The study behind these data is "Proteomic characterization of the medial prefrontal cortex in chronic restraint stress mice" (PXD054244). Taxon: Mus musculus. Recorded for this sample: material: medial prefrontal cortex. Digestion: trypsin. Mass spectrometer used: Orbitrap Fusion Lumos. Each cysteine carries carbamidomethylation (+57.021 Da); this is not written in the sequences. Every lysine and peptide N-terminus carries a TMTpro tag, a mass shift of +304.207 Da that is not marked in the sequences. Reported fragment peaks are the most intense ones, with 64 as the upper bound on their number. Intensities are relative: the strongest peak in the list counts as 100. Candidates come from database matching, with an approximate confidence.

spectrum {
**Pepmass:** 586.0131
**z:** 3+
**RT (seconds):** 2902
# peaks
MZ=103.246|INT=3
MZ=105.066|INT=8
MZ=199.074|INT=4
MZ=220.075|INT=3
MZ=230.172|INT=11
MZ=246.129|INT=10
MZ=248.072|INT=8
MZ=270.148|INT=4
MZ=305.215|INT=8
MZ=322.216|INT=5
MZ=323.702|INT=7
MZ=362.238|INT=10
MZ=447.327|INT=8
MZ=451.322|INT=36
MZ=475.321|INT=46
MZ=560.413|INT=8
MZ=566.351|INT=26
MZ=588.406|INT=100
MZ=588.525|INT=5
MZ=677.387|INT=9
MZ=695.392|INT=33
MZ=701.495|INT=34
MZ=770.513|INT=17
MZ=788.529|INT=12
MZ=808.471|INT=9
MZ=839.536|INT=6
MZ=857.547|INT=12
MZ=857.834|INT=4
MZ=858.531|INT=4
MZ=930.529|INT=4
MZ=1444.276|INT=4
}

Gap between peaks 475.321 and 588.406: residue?
The observed gap, 113.085, agrees with the residue mass of leucine or isoleucine (L/I), 113.084.

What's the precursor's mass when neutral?
In daltons, 1755.017, from (m/z − 1.00728) × 3.

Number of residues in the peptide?
A total of 10 residues.

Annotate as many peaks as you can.
588.406: b(3), 475.321: b(2), 451.322: y(1), 701.495: b(4), 695.392: y(3), 566.351: y(2), 770.513: b(5)-H2O, 788.529: b(5), 362.238: b(1), 677.387: y(3)-H2O, 808.471: y(4), 248.072: internal-SC, 305.215: tag ion, 447.327: a(2), 560.413: a(3), 220.075: internal-SC-CO

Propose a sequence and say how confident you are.
GLLLSCIEDK - 0.99

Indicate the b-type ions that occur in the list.
b1, b2, b3, b4 and b5.

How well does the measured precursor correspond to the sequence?
The theoretical m/z is 586.0105, which gives an error of +4.4 ppm.

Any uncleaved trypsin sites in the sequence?
Missed cleavages: none.

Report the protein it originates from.
2-oxoisovalerate dehydrogenase subunit beta, mitochondrial (Bckdhb, Q6P3A8), residues 221 to 230.